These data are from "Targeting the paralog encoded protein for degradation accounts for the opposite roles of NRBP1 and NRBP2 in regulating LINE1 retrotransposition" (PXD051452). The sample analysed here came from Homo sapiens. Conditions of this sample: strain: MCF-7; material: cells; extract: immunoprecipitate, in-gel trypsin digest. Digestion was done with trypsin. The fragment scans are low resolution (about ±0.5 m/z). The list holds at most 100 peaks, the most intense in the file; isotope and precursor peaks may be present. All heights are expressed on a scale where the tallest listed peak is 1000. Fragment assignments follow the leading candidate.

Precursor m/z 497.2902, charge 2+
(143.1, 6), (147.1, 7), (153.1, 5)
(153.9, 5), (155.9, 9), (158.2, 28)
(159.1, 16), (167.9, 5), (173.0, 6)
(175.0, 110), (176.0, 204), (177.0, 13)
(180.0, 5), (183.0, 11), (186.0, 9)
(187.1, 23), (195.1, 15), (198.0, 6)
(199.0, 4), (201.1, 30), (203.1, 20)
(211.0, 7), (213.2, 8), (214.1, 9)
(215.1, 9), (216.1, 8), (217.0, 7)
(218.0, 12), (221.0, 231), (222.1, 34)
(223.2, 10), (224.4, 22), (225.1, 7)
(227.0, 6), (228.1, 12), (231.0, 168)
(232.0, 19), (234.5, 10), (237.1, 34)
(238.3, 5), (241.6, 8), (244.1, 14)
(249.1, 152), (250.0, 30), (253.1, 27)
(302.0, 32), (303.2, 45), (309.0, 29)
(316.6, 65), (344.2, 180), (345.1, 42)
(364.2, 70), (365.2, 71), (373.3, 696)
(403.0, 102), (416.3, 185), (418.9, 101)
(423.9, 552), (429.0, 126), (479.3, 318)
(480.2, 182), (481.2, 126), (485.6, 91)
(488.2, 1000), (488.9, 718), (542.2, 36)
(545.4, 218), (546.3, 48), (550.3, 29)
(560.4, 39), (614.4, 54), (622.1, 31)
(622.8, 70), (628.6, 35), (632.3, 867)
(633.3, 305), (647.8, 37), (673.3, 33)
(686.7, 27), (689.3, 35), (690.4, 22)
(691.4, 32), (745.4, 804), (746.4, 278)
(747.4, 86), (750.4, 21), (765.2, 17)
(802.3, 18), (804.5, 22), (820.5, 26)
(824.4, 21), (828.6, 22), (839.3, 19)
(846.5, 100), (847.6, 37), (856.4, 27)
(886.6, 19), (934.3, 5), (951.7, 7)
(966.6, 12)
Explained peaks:
y1+ +R	175.0
y2+ +K	303.2
y3+ +I	416.3
y4+ +E	545.4
y5+ +S	632.3
y5++	316.6
y6+ +L	745.4
y6++	373.3
y7+ +T	846.5
y7++	423.9
b2+ +FT	249.1
b6+	691.4
b2-H2O+	231.0
b3-H2O+	344.2
b5-H2O+	560.4
b6-H2O+	673.3
a2+	221.0
parent-H2O++	488.2
y4+ 13C	546.3
y5+ 13C	633.3
y6+ 13C	746.4
y7+ 13C	847.6
Interpretation: FTLSEIKR 99%
Formula: C45H76N12O13 | Precursor error: +0.4 ppm | Bonds covered: 7 of 7 | Precursor neutral mass: 992.566 Da | Order not fixed by the main ion series: none